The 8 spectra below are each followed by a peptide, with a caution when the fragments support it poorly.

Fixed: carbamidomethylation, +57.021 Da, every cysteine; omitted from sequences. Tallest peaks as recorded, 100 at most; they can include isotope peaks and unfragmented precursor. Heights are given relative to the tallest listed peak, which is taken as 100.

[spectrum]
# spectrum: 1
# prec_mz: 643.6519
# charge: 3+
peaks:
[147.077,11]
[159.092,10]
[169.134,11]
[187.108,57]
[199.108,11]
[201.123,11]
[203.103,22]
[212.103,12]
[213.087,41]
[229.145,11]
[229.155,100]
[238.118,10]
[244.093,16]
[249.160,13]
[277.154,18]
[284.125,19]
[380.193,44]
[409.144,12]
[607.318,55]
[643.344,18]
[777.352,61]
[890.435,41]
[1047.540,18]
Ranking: unknown

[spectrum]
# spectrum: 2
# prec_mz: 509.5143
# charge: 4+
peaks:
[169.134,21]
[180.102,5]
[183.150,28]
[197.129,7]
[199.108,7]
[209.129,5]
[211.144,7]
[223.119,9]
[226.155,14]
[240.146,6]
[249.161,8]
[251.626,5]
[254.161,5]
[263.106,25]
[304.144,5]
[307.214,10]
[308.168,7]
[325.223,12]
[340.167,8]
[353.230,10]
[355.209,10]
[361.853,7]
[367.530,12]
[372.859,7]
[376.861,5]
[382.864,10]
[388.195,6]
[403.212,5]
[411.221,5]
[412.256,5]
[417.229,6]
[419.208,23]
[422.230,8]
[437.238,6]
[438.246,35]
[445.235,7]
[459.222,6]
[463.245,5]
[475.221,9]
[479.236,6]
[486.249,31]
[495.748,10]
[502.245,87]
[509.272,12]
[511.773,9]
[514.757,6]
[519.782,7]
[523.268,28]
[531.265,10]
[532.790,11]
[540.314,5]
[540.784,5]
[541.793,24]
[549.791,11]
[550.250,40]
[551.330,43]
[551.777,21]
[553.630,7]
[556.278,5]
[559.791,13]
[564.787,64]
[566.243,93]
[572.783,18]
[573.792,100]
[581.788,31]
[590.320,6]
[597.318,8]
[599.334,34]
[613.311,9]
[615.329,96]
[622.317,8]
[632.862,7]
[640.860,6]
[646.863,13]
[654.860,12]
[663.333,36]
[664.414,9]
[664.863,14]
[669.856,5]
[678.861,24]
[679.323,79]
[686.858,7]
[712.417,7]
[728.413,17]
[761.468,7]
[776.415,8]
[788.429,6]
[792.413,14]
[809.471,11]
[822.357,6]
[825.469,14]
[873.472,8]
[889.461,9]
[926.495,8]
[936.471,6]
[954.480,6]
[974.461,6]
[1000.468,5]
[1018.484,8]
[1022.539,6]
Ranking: no confident match

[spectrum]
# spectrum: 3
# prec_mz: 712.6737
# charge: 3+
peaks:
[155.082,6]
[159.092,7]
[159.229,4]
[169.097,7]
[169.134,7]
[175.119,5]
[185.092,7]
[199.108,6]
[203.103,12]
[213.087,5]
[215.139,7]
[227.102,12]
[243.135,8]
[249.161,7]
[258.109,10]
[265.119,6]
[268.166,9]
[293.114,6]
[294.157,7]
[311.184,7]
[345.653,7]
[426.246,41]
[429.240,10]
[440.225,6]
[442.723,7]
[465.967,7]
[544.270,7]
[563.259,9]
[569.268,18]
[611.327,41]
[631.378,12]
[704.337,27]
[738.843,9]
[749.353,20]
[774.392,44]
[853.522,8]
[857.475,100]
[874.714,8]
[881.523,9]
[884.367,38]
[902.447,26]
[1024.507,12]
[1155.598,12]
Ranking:
* SPCPQAWGPPGVQYGQPGRP - 0.90
Theoretical neutral mass: 2135.0007 Da
Bond coverage: 7 of 19
Fragment matches: y7 (774.392), y6 (611.327), y4 (426.246), b8 (884.367), y8 (902.447), y11 (1155.598), immonium W (159.092), y3-18 (311.184), b2 (185.092)

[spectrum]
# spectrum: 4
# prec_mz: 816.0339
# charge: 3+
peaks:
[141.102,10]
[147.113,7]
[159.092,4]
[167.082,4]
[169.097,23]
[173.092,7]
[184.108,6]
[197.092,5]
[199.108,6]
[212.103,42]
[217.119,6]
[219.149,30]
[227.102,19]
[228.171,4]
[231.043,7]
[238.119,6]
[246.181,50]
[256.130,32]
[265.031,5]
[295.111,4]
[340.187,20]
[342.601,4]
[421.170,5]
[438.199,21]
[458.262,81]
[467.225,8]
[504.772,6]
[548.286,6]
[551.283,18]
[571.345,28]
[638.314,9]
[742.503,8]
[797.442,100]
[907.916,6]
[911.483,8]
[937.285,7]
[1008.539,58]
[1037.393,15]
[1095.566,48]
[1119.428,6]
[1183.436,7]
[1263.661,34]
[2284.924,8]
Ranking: no confident match

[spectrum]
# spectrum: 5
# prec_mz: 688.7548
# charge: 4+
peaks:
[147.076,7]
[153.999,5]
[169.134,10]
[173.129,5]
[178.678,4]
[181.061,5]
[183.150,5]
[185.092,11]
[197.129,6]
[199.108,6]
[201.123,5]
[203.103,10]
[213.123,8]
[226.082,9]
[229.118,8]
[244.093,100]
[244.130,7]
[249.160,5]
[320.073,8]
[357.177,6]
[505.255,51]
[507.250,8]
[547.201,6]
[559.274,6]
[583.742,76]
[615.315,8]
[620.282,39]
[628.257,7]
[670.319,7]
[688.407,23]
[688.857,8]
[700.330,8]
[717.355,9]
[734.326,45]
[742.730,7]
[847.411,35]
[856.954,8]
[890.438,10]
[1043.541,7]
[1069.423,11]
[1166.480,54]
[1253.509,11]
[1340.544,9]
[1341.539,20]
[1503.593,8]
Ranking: no reliable match

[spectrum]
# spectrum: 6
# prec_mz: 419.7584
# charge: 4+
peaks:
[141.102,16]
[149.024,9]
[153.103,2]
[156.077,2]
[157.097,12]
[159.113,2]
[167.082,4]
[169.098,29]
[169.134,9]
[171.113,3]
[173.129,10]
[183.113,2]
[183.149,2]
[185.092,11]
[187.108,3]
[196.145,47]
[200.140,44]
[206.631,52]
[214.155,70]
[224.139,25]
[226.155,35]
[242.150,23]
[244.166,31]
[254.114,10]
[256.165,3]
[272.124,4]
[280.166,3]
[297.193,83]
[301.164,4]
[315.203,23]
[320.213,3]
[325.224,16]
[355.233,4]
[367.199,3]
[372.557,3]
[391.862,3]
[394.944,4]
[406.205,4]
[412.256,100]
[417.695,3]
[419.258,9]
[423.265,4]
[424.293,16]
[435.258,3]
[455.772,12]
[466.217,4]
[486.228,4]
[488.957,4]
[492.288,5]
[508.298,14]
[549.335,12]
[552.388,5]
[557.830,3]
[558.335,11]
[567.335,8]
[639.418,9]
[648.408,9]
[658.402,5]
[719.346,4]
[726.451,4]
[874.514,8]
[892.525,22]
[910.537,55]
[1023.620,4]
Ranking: unknown

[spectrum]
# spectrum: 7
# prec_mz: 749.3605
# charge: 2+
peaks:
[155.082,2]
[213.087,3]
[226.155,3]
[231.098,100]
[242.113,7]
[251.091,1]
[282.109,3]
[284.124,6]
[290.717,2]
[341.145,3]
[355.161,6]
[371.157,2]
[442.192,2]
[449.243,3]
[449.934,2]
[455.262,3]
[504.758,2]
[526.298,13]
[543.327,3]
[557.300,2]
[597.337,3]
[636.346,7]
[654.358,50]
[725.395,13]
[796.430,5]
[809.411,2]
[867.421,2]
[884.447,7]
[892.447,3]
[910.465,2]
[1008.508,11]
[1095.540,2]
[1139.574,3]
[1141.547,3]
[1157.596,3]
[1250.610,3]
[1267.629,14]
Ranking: unassigned

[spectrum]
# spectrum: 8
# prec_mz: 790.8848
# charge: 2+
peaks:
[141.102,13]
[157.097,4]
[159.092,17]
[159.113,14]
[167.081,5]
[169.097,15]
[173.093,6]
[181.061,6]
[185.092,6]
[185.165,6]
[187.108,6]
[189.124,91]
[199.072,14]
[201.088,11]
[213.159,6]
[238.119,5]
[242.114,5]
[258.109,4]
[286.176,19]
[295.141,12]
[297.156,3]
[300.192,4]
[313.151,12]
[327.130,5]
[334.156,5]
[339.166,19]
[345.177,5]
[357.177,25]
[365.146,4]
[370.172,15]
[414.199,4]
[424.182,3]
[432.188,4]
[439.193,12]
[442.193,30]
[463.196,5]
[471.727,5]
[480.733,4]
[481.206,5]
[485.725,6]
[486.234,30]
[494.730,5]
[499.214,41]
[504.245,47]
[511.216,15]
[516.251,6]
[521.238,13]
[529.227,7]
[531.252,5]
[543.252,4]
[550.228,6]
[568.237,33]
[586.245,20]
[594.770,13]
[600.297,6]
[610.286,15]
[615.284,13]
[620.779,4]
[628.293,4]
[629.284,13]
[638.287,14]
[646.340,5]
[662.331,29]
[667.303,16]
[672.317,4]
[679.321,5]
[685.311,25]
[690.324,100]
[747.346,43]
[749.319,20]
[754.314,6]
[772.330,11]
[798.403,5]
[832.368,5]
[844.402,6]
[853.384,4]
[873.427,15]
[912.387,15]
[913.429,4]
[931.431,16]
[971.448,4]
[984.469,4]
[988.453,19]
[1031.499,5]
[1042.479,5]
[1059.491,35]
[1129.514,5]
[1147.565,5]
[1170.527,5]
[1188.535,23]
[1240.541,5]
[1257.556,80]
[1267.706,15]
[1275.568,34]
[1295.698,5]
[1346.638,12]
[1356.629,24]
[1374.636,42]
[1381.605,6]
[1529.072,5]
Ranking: no confident match

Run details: MHC-II (I-Ab) complexes were immunoprecipitated with Y-3P antibody, acid-eluted and cleaned by SCX and C18 solid-phase extraction. Bacterial pellets were lysed in SDC and digested with Lys-C/trypsin. Nano-LC C18 reversed phase with positive-mode HCD DDA on a Q Exactive. Peptides analyzed as is, no protease digest. Run on Q Exactive.